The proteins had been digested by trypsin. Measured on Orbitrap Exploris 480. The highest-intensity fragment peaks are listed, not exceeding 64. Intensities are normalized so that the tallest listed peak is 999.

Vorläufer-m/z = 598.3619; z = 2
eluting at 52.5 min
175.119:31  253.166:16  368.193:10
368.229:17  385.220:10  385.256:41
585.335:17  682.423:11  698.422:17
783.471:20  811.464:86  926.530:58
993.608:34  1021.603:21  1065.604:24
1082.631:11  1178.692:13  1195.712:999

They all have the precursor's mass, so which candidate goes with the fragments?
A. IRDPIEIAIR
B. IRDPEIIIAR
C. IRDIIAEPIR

C (IRDIIAEPIR).

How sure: almost certain, 99%
Peak assignments:
175.119  y1
385.256  y3
585.335  y5
698.422  y6
926.530  y8
1082.631  y9
385.220  b3
682.423  b6
811.464  b7
1021.603  b9
368.229  y3-17
1065.604  y9-17
253.166  b2-17
368.193  b3-17
783.471  a7
993.608  a9
1195.712  precursor